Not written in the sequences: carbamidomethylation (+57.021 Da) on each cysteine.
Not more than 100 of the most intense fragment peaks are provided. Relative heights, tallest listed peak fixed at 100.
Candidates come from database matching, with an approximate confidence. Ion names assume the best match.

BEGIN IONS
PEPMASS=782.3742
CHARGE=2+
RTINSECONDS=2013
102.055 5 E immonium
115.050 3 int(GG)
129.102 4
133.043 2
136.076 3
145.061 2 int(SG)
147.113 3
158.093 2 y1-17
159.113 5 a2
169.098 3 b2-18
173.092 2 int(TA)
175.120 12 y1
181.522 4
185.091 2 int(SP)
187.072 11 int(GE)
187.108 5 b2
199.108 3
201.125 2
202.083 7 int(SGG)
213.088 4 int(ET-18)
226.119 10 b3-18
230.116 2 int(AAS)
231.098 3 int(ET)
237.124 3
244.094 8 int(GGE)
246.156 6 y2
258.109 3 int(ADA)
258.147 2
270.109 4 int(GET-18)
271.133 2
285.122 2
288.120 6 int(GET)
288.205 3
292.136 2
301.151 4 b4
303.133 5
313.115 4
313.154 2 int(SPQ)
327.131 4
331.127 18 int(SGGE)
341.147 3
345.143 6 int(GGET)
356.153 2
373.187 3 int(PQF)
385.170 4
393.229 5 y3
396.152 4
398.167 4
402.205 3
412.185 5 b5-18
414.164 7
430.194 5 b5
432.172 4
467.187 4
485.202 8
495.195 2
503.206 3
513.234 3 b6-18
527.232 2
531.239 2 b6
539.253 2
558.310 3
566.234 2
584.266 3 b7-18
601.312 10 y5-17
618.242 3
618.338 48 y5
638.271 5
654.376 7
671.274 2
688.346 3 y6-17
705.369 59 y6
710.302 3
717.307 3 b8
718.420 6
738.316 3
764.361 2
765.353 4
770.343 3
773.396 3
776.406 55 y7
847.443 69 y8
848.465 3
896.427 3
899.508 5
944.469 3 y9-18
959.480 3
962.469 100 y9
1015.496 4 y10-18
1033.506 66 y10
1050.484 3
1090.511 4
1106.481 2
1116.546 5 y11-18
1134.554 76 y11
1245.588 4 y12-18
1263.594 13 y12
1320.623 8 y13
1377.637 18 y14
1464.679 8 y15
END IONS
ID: VSGGETADAASPQFAR
Certainty: almost certain, 99%
Modified residues: none
Chemical formula: C65H102N20O25
Calculated mass: 1562.7325 Da
Mass error: +0.9 ppm
Protein match: Surface antigen repeat-containing protein (TGME49_213392, S8GRL1)
Measured neutral mass: 1562.734 Da

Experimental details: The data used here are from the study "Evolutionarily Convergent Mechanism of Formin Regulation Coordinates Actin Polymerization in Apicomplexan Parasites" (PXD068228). Derived from Toxoplasma gondii ME49. Recorded for this sample: strain: ME49; extract: in-gel tryptic digest. For digestion, trypsin was used. Which instrument? Orbitrap Eclipse.